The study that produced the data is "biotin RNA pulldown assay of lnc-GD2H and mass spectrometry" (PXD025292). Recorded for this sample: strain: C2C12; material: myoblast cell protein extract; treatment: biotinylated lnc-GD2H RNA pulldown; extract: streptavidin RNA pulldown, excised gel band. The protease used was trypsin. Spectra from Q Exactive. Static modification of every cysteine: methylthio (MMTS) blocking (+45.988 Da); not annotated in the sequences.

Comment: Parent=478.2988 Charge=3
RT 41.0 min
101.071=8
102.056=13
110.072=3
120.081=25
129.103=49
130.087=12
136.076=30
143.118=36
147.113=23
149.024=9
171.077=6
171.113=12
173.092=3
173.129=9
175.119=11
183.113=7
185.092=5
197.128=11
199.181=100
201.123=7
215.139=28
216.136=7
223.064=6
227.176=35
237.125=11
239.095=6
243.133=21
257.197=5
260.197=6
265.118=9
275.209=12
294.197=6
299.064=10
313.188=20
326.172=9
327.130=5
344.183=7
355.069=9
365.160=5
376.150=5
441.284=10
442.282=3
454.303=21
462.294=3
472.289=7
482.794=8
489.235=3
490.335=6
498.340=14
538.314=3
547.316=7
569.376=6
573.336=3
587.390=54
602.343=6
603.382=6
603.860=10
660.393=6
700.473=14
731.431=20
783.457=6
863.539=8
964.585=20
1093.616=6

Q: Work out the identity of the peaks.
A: {"102.056": "imm(E)", "129.103": "y1-H2O", "130.087": "y1-NH3", "136.076": "imm(Y)", "147.113": "y1", "185.092": "internal PS", "199.181": "a2", "215.139": "internal LE-CO", "216.136": "internal SK", "227.176": "b2", "237.125": "internal TY-CO", "243.133": "internal LE", "257.197": "y2-H2O", "265.118": "internal TY", "275.209": "y2", "294.197": "y5^2", "313.188": "internal PSK", "326.172": "internal LET-H2O", "344.183": "internal LET", "441.284": "internal PSKK", "472.289": "precursor-H2O^3", "482.794": "y8^2", "490.335": "y4", "538.314": "y9-H2O^2", "547.316": "y9^2", "569.376": "y5-H2O", "587.390": "y5", "603.860": "y10^2", "700.473": "y6", "863.539": "y7", "964.585": "y8", "1093.616": "y9"}

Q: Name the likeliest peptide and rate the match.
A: {"LLLETYLPSKKK": "confident, 99%"}

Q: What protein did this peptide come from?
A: Nucleolar protein 56 (Nop56, Q9D6Z1), residues 78 to 89.

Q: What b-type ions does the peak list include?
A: b2.